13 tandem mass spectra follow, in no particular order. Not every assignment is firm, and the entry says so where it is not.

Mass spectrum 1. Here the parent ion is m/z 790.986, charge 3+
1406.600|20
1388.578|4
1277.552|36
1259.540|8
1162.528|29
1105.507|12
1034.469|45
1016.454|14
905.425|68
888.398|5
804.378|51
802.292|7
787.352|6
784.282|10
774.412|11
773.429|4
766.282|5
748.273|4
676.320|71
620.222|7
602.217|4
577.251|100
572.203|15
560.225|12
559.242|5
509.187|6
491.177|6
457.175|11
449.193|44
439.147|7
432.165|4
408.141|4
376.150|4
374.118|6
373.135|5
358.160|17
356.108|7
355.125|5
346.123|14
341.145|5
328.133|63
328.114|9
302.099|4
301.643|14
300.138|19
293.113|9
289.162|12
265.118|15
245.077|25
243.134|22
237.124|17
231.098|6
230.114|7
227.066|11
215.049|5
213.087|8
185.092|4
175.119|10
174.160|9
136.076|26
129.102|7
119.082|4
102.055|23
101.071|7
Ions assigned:
y1 +R: 175.119
y2 +N: 289.162
y3 +C(+57.02): 449.193
y4 +Q: 577.251
y5 +V: 676.320
y6 +Q: 804.378
y7 +T: 905.425
y8 +E: 1034.469
y9 +A: 1105.507
y10 +G: 1162.528
y11 +D: 1277.552
y12 +E: 1406.600
b2 +C(+39.99)A: 215.049
b3 +L: 328.133
b4 +E: 457.175
b5 +D: 572.203
b7 +ET: 802.292
y3-NH3: 432.165
y4-H2O: 559.242
y4-NH3: 560.225
y6-NH3: 787.352
y7-NH3: 888.398
y8-H2O: 1016.454
y11-H2O: 1259.540
y12-H2O: 1388.578
b7-H2O: 784.282
a3: 300.138
int(ET-H2O): 213.087
int(ED-H2O): 227.066
int(TQ): 230.114
int(ET): 231.098
int(TY-CO): 237.124
int(LE): 243.134
int(ED): 245.077
int(TY): 265.118
int(YE): 293.113
int(EDG): 302.099
int(DET-H2O): 328.114
int(DET): 346.123
int(EDE-H2O): 356.108
int(LED): 358.160
int(EDGA): 373.135
int(EDE): 374.118
int(YED): 408.141
int(DETY): 509.187
imm Q: 101.071
imm E: 102.055
imm Y: 136.076
Candidates, best first:
  C(+39.99)ALEDETYEDGAETQVQC(+57.02)NR | favoured, 75%

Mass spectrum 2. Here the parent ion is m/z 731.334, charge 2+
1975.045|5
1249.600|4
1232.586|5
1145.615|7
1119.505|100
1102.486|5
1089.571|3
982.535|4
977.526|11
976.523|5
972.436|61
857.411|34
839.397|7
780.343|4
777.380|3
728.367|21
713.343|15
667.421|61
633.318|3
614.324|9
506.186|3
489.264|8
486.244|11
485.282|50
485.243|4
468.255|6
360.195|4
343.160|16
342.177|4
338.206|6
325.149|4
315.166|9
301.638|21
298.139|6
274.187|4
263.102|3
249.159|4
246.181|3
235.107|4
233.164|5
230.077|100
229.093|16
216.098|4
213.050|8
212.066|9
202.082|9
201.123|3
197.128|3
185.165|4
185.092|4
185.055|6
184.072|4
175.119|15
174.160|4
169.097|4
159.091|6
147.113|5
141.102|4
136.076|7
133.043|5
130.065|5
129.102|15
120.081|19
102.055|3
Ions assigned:
y1 +R: 175.119
y2 +V: 274.187
y4 +PN: 485.282
y5 +E: 614.324
y6 +N: 728.367
y7 +E: 857.411
y8 +D: 972.436
y9 +F: 1119.505
y10 +I: 1232.586
b2 +N(+0.98)N: 230.077
b3 +I: 343.160
y4-NH3: 468.255
y7-H2O: 839.397
y9-NH3: 1102.486
b2-H2O: 212.066
b2-NH3: 213.050
b3-H2O: 325.149
a2: 202.082
a3: 315.166
int(FD-CO): 235.107
int(FD): 263.102
int(FDEN): 506.186
imm E: 102.055
imm F: 120.081
Candidates, best first:
  N(+0.98)NIFDENEPNVR | uncertain, 50%
  NN(+0.98)IFDENEPNVR | uncertain, 50%

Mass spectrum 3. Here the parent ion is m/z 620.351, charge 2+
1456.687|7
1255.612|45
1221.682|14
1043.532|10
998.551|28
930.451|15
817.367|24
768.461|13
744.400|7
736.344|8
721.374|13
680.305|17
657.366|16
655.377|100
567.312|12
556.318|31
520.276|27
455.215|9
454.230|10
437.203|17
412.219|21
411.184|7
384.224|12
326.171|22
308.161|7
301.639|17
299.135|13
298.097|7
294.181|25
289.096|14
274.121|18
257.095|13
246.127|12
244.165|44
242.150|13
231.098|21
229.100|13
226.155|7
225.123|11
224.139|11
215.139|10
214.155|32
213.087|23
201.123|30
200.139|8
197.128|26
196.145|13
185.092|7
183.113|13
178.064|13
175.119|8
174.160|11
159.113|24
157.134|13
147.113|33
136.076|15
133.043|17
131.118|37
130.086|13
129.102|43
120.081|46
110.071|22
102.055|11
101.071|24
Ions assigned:
y1 +K: 147.113
y2 +P: 244.165
y6: 655.377
y7 +I: 768.461
y9 +TE: 998.551
y10^2 +L: 556.318
b2 +QL: 242.150
y1-H2O: 129.102
y1-NH3: 130.086
y2-H2O: 226.155
b2-H2O: 224.139
b2-NH3: 225.123
b3-NH3: 326.171
b4-H2O: 454.230
b4-NH3: 455.215
b5-H2O: 567.312
a1: 101.071
a2: 214.155
int(PSN): 299.135
int(IPSN): 412.219
imm E: 102.055
Candidates, best first:
  QLTEIPSNLPK | secure, 99%
Formula: C55H94N14O18
Matched intensity: 41%
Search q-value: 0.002
Residues whose order the peaks leave open: T3-E4, P6-L9

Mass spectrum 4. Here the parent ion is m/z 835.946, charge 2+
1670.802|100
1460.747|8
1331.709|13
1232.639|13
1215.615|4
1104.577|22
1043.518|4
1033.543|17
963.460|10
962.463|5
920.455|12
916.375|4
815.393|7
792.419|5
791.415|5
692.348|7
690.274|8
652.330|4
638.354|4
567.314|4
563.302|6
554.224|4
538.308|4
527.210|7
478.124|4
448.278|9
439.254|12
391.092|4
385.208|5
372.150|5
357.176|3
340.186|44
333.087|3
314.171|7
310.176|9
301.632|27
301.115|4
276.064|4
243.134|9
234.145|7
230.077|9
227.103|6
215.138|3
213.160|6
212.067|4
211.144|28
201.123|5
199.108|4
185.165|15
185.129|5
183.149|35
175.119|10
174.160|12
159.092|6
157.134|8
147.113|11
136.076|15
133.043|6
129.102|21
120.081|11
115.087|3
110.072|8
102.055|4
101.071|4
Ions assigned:
y1 +K: 147.113
y2 +S: 234.145
y4 +TL: 448.278
y5 +D: 563.302
y6 +E: 692.348
y7 +V: 791.415
y8 +E: 920.455
y9 +L: 1033.543
y10 +A: 1104.577
y11 +Q: 1232.639
y12 +V: 1331.709
y13 +E: 1460.747
b2 +PL: 211.144
b3 +E: 340.186
b4 +V: 439.254
b5 +Q: 567.314
b6 +A: 638.354
y1-H2O: 129.102
y11-NH3: 1215.615
a2: 183.149
int(ALE): 314.171
int(EVQ): 357.176
imm Q: 101.071
imm E: 102.055
y7 iso1: 792.419
Candidates, best first:
  PLEVQALEVEDTLSK | secure, 99%
Formula: C73H123N17O27
Matched intensity: 46%
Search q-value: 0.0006
Residues whose order the peaks leave open: P1-L2, T12-L13

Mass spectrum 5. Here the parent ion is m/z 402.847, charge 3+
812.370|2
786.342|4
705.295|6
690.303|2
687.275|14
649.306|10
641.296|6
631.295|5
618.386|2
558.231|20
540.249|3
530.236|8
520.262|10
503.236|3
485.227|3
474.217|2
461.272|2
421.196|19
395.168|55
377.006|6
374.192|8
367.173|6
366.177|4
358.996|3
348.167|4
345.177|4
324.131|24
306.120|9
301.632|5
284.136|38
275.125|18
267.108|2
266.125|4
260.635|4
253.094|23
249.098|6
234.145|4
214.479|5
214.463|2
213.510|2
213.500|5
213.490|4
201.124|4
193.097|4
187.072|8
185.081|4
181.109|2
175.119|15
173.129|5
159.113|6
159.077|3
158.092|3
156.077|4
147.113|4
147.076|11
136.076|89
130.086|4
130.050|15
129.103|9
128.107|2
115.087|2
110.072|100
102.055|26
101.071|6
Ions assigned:
y1 +Q: 147.076
y2 +H: 284.136
y3 +H: 421.196
y4 +V: 520.262
y4^2: 260.635
y5 +E: 649.306
y6 +Y: 812.370
b2 +HD: 253.094
b3 +A: 324.131
b4 +A: 395.168
b5 +Y: 558.231
b6 +E: 687.275
b7 +V: 786.342
y1-NH3: 130.050
y2-H2O: 266.125
y2-NH3: 267.108
y4-NH3: 503.236
y5-H2O: 631.295
b3-H2O: 306.120
a4: 367.173
a5: 530.236
int(DA-CO): 159.077
int(DA): 187.072
int(HH): 275.125
int(EVH-H2O): 348.167
int(EVH): 366.177
int(VHH): 374.192
imm Q: 101.071
imm E: 102.055
imm H: 110.072
imm Y: 136.076
Candidates, best first:
  HDAAYEVHHQ | secure, 99%
Formula: C52H71N17O17
Matched intensity: 80%
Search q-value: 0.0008
Residues whose order the peaks leave open: H1-D2

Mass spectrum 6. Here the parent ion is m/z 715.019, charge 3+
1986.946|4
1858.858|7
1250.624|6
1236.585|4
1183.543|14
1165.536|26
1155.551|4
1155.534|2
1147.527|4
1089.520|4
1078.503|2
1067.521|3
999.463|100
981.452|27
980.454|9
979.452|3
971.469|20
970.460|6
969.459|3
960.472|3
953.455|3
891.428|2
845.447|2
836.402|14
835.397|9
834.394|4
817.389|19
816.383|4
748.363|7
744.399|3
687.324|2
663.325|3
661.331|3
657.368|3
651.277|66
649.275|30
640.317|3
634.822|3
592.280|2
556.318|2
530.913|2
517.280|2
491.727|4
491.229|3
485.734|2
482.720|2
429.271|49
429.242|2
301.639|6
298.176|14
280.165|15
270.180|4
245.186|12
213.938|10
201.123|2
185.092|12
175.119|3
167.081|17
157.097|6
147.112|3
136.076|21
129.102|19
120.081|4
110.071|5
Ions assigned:
y1 +R: 175.119
y5: 556.318
y6 +T: 657.368
y7 +S: 744.399
y8 +T: 845.447
y9 +D: 960.472
y10 +E: 1089.520
y11 +F: 1236.585
y12^2 +H: 687.324
y16: 1858.858
y17 +K: 1986.946
b2 +GV: 157.097
a2: 129.102
imm H: 110.071
imm F: 120.081
Candidates, best first:
  GVKDLQEHFEDTSTGINPR | probable, 90%
Formula: C91H143N27O33
Matched intensity: 11%
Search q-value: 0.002
Residues whose order the peaks leave open: G1-V2, D4-E7, G15-P18

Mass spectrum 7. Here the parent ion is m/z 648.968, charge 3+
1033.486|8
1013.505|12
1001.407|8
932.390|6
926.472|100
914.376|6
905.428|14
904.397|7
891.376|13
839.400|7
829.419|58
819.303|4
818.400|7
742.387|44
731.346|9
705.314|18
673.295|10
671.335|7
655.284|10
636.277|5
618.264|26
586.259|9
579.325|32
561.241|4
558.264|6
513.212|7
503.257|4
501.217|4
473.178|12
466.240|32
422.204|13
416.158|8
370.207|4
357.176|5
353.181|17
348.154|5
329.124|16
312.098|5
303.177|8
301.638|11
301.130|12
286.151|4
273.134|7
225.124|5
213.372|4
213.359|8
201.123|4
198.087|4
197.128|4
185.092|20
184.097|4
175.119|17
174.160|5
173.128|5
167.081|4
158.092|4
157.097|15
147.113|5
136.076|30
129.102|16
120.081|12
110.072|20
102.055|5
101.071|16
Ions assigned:
y1 +R: 175.119
y2 +Q: 303.177
y3 +Y: 466.240
y4 +L: 579.325
y5 +Y: 742.387
y6 +S: 829.419
y7 +P: 926.472
y8 +S: 1013.505
y12^2: 731.346
b6: 819.303
b7 +L: 932.390
y1-NH3: 158.092
y2-NH3: 286.151
b2-H2O: 329.124
b7-H2O: 914.376
b8-H2O: 1001.407
a1: 101.071
a7: 904.397
int(SP-CO): 157.097
int(SP-H2O): 167.081
int(LS-CO): 173.128
int(SP): 185.092
int(LS): 201.123
int(HY-CO): 273.134
int(HY): 301.130
int(PSY): 348.154
int(HYD): 416.158
int(HYDG): 473.178
imm H: 110.072
imm Y: 136.076
Candidates, best first:
  QW(+31.99)HYDGLSPSYLYQR | probable, 85%
Formula: C89H121N23O27
Matched intensity: 65%
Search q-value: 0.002
Residues whose order the peaks leave open: Q1-H3, Y4-G6

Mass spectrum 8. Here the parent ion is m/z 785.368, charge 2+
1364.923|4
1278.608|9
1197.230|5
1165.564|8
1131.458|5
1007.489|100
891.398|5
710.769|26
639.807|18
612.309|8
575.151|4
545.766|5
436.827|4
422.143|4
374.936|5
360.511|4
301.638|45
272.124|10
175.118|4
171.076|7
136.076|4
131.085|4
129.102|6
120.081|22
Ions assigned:
y1 +R: 175.118
y6: 612.309
y10: 1007.489
y12 +GT: 1165.564
y13 +P(+15.99): 1278.608
y13^2: 639.807
y11-H2O^2: 545.766
int(P(+15.99)G): 171.076
int(P(+15.99)GT): 272.124
imm F: 120.081
Candidates, best first:
  SGFP(+15.99)GTP(+15.99)GPQGPPGER | outside chance, 35%

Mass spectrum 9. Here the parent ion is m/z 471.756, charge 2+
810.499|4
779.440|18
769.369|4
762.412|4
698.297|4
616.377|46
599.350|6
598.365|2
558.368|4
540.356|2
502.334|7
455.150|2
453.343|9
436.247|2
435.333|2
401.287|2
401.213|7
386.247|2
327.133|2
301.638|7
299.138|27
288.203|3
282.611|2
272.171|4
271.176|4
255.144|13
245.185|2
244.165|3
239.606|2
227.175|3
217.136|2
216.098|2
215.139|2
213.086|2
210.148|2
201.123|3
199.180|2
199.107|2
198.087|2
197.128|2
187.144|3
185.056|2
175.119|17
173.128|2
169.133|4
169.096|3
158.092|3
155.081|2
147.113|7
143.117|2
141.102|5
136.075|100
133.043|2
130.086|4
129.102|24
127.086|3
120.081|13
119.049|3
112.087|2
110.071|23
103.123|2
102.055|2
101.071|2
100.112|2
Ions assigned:
y1 +R: 175.119
y2 +L: 288.203
y3 +L: 401.287
y4 +T: 502.334
y5 +N: 616.377
y6 +Y: 779.440
b2 +YY: 327.133
y1-NH3: 158.092
y2-NH3: 271.176
y5-H2O: 598.365
y5-NH3: 599.350
y6-NH3: 762.412
a2: 299.138
int(TL-CO): 187.144
int(TL-H2O): 197.128
int(NT-H2O): 198.087
int(LL-CO): 199.180
int(TL): 215.139
int(NT): 216.098
int(LL): 227.175
imm R-NH3: 112.087
imm Y: 136.075
Candidates, best first:
  YYNTLLR | secure, 99%
Formula: C44H67N11O12
Matched intensity: 57%
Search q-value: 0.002
Residues whose order the peaks leave open: none

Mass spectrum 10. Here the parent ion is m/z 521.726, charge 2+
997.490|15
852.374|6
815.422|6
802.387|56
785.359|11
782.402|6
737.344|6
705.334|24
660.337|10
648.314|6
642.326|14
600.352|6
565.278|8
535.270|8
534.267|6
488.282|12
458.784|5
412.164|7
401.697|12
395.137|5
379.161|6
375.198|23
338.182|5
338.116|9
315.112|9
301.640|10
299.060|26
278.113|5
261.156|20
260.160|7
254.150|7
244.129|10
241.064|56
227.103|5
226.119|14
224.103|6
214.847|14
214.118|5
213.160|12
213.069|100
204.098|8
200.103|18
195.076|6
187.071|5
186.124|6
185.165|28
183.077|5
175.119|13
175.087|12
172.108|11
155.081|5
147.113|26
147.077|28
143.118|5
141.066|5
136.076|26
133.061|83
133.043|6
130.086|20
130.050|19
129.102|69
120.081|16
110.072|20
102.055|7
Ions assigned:
y1 +K: 147.113
y2 +N: 261.156
y3 +N: 375.198
y4 +I: 488.282
y5 +C(+57.02): 648.314
y6 +G: 705.334
y7 +P: 802.387
y7^2: 401.697
b2 +C(+39.99)P: 241.064
b3 +P: 338.116
b4 +G: 395.137
y1-H2O: 129.102
y1-NH3: 130.086
y2-NH3: 244.129
y7-NH3: 785.359
a2: 213.069
int(PGC(+57.02)): 315.112
int(PPGC(+57.02)): 412.164
imm C(cam): 133.043
Candidates, best first:
  C(+39.99)PPGC(+57.02)INNK | favoured, 75%

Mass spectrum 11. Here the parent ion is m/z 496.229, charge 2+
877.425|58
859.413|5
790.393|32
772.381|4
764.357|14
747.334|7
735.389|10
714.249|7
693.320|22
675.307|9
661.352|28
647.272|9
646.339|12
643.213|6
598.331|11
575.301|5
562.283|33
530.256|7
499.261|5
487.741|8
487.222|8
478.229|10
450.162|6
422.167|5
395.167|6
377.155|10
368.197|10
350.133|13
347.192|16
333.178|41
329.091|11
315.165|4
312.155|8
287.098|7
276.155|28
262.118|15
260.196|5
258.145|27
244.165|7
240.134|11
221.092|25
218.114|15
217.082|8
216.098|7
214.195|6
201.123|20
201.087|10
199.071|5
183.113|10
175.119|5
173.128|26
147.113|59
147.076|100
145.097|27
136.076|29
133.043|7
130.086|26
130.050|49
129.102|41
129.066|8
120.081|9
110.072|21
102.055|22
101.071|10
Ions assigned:
y1 +K: 147.113
y2 +I: 260.196
y5 +EDA: 575.301
y6 +A: 646.339
y1-H2O: 129.102
y1-NH3: 130.086
y6-NH3^2: 315.165
b3-NH3: 329.091
b6-H2O: 643.213
b7-H2O: 714.249
a1: 101.071
precursor-H2O^2: 487.222
imm E: 102.055
imm C(cam): 133.043
Candidates, best first:
  QGC(+57.02)AEDAIK | probable, 85%
Formula: C39H66N12O16S
Matched intensity: 21%
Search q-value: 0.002
Residues whose order the peaks leave open: Q1-C3, E5-A7

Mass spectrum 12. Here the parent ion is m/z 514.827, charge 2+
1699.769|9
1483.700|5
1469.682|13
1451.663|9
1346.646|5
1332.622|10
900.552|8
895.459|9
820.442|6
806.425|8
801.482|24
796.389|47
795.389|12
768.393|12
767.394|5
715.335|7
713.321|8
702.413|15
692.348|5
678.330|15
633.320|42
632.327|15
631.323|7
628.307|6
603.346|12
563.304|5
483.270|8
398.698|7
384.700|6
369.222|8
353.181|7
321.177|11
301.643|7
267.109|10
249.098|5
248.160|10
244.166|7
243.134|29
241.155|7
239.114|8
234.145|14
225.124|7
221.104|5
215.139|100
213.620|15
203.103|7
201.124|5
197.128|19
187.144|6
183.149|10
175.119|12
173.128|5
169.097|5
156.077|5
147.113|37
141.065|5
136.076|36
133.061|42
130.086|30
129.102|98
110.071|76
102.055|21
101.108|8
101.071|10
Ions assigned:
y1 +K: 147.113
y2 +T: 248.160
y6: 603.346
y7 +V: 702.413
y8 +V: 801.482
y9 +V: 900.552
y1-H2O: 129.102
y1-NH3: 130.086
a1: 101.108
Candidates, best first:
  KVVVGALNTK | probable, 90%
Formula: C46H85N13O13
Matched intensity: 23%
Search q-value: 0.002
Residues whose order the peaks leave open: G5-N8

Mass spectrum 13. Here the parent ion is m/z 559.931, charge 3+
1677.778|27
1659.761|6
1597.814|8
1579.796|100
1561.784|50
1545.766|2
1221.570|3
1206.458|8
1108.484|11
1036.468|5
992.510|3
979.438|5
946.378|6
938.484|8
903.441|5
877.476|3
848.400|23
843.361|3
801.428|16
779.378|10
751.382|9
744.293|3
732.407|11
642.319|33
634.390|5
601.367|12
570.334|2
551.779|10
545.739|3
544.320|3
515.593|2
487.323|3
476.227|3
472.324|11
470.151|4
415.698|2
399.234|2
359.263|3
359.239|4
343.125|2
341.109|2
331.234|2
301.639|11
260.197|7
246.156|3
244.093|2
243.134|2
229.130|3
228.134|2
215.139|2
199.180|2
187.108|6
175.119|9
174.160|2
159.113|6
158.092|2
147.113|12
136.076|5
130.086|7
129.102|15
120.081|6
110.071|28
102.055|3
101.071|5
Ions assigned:
y1 +R: 175.119
y2 +A: 246.156
y3 +L: 359.239
y4 +L: 472.324
y5 +E: 601.367
y6 +M: 732.407
y8 +HS(+79.97): 1036.468
b3 +RLE: 399.234
b6 +AGD: 642.319
b7 +H: 779.378
b8 +S(+79.97): 946.378
b10 +ME: 1206.458
y1-NH3: 158.092
y2-NH3: 229.130
y7-H3PO4: 801.428
y8-H3PO4: 938.484
b8-H3PO4: 848.400
b9-H3PO4: 979.438
b10-H3PO4: 1108.484
b11-H3PO4: 1221.570
a7: 751.382
precursor: 1677.778
int(AGD): 244.093
imm E: 102.055
imm H: 110.071
Candidates, best first:
  RLEAGDHS(+79.97)MELLAR | secure, 99%
Formula: C66H113N22O25PS
Matched intensity: 44%
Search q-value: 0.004
Residues whose order the peaks leave open: R1-E3, A4-D6

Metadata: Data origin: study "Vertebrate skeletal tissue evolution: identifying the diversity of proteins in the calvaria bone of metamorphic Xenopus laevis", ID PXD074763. The sample was taken from Xenopus laevis. Protease: trypsin. Spectra from Q Exactive HF-X. Where isotope peaks gave a fragment's charge, it was converted to its singly charged m/z.